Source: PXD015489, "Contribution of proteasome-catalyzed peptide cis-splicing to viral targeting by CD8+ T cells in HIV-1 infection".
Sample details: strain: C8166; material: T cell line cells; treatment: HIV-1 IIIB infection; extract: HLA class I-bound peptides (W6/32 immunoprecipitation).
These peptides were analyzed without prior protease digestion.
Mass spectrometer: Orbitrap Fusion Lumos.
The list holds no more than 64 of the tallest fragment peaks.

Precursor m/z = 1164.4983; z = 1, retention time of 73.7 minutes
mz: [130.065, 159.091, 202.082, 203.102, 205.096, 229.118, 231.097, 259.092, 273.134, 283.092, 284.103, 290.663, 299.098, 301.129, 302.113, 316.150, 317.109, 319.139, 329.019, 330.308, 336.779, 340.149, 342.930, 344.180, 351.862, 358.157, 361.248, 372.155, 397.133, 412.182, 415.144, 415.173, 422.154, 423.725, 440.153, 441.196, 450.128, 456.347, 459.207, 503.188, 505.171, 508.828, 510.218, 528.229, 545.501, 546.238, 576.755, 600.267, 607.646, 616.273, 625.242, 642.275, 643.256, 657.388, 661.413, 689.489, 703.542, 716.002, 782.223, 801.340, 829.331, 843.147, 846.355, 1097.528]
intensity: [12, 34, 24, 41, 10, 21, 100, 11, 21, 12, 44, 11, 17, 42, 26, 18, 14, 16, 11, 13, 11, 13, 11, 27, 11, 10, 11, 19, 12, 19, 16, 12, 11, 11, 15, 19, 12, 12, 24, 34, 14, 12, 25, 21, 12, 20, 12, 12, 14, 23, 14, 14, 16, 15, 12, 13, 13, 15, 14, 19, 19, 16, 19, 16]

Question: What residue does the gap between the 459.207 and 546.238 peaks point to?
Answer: Difference 87.031, in line with serine (S) (residue mass 87.032).

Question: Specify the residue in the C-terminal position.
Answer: Tryptophan, W.

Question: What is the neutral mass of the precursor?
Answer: M = (m/z − 1.00728) × 1 = 1163.491 Da.

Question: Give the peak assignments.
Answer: {"159.091": "immonium W", "203.102": "a2+", "205.096": "y1+", "231.097": "b2+", "299.098": "internal DSN-H2O", "301.129": "y2-H2O+", "316.150": "internal LDS", "317.109": "internal DSN", "319.139": "y2+", "340.149": "internal ELD-H2O", "344.180": "b3+", "358.157": "internal ELD", "415.173": "internal NWN", "441.196": "b4-H2O+", "459.207": "b4+", "503.188": "internal DSNW", "528.229": "b5-H2O+", "546.238": "b5+", "642.275": "b6-H2O+", "643.256": "b6-NH3+", "829.331": "b7-NH3+", "846.355": "b7+"}

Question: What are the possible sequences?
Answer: TELDSNWNW
Match confidence: almost certain, 99%
Other contenders: n/a

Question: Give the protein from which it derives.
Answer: ADP-ribosylation factor GTPase-activating protein 2 (ARFGAP2, Q8N6H7), residues 66 to 74.